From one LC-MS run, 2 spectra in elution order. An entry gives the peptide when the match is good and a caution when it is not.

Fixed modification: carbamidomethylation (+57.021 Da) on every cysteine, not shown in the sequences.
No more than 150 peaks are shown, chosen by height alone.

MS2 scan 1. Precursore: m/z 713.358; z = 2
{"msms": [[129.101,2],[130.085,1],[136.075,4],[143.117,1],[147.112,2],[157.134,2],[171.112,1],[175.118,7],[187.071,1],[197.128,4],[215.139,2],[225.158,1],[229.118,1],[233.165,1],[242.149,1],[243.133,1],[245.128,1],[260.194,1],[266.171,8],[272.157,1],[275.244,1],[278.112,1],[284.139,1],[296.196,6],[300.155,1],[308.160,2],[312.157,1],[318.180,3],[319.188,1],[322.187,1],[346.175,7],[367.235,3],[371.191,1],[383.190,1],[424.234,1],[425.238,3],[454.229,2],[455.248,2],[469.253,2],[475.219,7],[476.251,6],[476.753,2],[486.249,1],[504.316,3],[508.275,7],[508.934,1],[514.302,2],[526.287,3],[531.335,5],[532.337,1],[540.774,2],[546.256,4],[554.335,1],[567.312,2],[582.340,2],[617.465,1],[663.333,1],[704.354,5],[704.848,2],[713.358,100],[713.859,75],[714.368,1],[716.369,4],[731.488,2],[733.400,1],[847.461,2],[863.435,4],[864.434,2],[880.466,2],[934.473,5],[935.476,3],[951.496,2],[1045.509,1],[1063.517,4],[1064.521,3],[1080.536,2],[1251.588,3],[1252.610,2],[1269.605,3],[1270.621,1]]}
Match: [Formyl]-FGLEAFSDSLRR
Match confidence: probable, 90%
Share of listed intensity explained: 74% | Species: Homo sapiens
Interpreted peaks: [(175.118, "y1"), (531.335, "y4"), (733.400, "y6"), (880.466, "y7"), (951.496, "y8"), (476.251, "y8(2+)"), (1080.536, "y9"), (540.774, "y9(2+)"), (346.175, "b3"), (475.219, "b4"), (546.256, "b5"), (1251.588, "b11"), (514.302, "y4-NH3"), (716.369, "y6-NH3"), (863.435, "y7-NH3"), (934.473, "y8-NH3"), (1063.517, "y9-NH3"), (318.180, "a3"), (704.354, "precursor-H2O(2+)"), (713.358, "precursor(2+)"), (143.117, "internal GL-CO"), (171.112, "internal GL"), (215.139, "internal LE-CO"), (243.133, "internal LE"), (300.155, "internal GLE"), (371.191, "internal GLEA"), (476.753, "y8(2+) M+1"), (532.337, "y4 M+1"), (713.859, "precursor(2+) M+1"), (714.368, "precursor(2+) M+2"), (864.434, "y7-NH3 M+1"), (935.476, "y8-NH3 M+1"), (1064.521, "y9-NH3 M+1")]

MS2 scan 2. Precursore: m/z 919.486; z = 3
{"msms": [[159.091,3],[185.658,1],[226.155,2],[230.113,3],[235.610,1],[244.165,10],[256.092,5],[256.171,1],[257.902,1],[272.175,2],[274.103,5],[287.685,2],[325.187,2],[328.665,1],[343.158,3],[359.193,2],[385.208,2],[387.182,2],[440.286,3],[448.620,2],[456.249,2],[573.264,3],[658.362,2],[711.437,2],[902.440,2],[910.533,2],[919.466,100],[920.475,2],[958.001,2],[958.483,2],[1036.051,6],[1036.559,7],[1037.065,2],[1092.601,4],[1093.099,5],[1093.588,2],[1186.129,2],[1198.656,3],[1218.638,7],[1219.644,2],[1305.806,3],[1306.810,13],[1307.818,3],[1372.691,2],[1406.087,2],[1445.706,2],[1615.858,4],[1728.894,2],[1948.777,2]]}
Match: GTDLWLGVDALGLNIYEKDDKLT[Dehydrated]PK
Match confidence: outside chance, 25%
Lower-ranked matches: GTDLWLGVDALGLNIYEKD[Dehydrated]DKLTPK - outside chance, 5%; GTDLWLGVDALGLNIYEKDD[Dehydrated]KLTPK - outside chance, 5%; something unlisted - favoured, 65%
Interpreted peaks (first sequence): [(244.165, "y2"), (440.286, "y4"), (1218.638, "y10"), (1615.858, "y14"), (958.001, "y17(2+)"), (1036.051, "y19(2+)"), (1092.601, "y20(2+)"), (274.103, "b3"), (387.182, "b4"), (573.264, "b5"), (226.155, "y2-H2O"), (256.092, "b3-H2O"), (359.193, "a4"), (343.158, "internal GVDA"), (385.208, "internal LGVD"), (159.091, "Imm-W"), (1036.559, "y19(2+) M+1"), (1037.065, "y19(2+) M+2"), (1093.099, "y20(2+) M+1"), (1219.644, "y10 M+1")]

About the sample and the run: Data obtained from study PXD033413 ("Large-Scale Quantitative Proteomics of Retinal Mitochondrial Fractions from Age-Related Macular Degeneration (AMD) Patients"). This one is from Homo sapiens. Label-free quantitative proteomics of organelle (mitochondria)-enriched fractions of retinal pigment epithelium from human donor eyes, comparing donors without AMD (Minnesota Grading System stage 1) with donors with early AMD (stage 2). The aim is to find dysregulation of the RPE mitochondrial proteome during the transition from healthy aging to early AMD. Sample details: material: retinal pigment epithelium, organelle-enriched fraction; clinical group: no AMD (Minnesota Grading System stage 1). Peptides were produced with trypsin as the protease. What were the spectra measured on? Orbitrap Fusion Lumos.